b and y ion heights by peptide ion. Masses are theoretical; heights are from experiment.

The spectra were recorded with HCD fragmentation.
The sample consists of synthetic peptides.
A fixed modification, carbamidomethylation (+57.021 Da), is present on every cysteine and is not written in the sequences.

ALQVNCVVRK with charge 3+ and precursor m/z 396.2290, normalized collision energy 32
147.113	11	y1
185.128	25	b2
201.645	1	y3²⁺
303.214	29	y2
313.187	6	b3
331.194	15	y5²⁺
388.216	29	y6²⁺
402.282	49	y3
437.750	21	y7²⁺
501.351	44	y4
501.779	9	y8²⁺
526.298	1	b5
558.321	1	y9²⁺
661.381	51	y5
775.424	100	y6
874.493	23	y7
1002.551	1	y8

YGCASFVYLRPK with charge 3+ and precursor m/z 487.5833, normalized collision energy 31
147.113	13	y1
221.092	12	b2
244.166	13	y2
338.711	16	y5²⁺
381.123	7	b3
400.267	17	y3
452.160	4	b4
461.779	4	y7²⁺
505.295	13	y8²⁺
513.351	39	y4
539.192	5	b5
540.814	15	y9²⁺
620.829	14	y10²⁺
649.340	37	y11²⁺
676.414	100	y5
686.260	7	b6
775.482	25	y6
922.551	12	y7
1009.583	11	y8
1080.620	7	y9

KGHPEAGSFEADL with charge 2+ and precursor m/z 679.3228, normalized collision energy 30
132.102	28	y1
186.124	8	b2
247.129	65	y2
318.166	12	y3
323.183	58	b3
382.688	9	b8²⁺
420.235	3	b4
447.209	17	y4
456.222	25	b9²⁺
520.743	96	b10²⁺
549.278	13	b5
556.262	56	b11²⁺
613.775	100	b12²⁺
620.315	15	b6
677.337	10	b7
764.369	30	b8
809.368	2	y8
911.437	42	b9
1035.463	11	y10
1040.480	49	b10
1111.517	38	b11
1172.522	2	y11
1226.544	21	b12

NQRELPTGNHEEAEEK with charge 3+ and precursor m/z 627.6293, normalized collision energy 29
147.113	27	y1
264.630	4	b4²⁺
276.155	48	y2
369.698	6	b6²⁺
399.210	4	b3
420.222	3	b7²⁺
436.193	20	y7²⁺
493.215	9	y8²⁺
505.754	4	b9²⁺
521.725	12	y9²⁺
528.253	10	b4
574.284	23	b10²⁺
605.278	17	y5
620.776	21	y11²⁺
638.805	27	b11²⁺
641.337	40	b5
703.326	37	b12²⁺
734.320	23	y6
738.845	41	b13²⁺
803.366	100	b14²⁺
819.890	3	y14²⁺
839.437	10	b7
867.888	49	b15²⁺
871.379	10	y7
896.458	10	b8
985.422	5	y8
1010.501	29	b9
1042.444	8	y9
1143.491	5	y10
1240.544	3	y11

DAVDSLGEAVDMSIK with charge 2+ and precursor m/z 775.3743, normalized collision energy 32
147.113	8	y1
187.071	51	b2
260.197	6	y2
286.140	25	b3
347.229	17	y3
401.167	9	b4
478.269	23	y4
488.199	10	b5
593.296	23	y5
601.283	3	b6
658.304	2	b7
692.365	14	y6
763.402	25	y7
787.347	4	b8
858.384	2	b9
892.444	15	y8
949.466	100	y9
1062.550	21	y10
1149.582	22	y11
1264.609	36	y12
1363.677	2	y13

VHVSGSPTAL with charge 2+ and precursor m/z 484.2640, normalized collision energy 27
132.102	73	y1
203.139	55	y2
237.135	12	b2
332.674	8	b7²⁺
336.203	11	b3
383.198	27	b8²⁺
401.239	17	y4
418.717	26	b9²⁺
567.289	51	b6
664.341	7	b7
765.389	78	b8
836.426	100	b9

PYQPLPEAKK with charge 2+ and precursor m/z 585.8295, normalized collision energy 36
147.113	12	y1
261.123	78	b2
275.208	12	y2
286.674	1	y5²⁺
346.245	21	y3
389.182	39	b3
391.742	1	y7²⁺
475.287	4	y4
486.235	4	b4
572.340	100	y5
599.319	3	b5
685.424	11	y6
782.477	99	y7
910.536	1	y8
1073.599	11	y9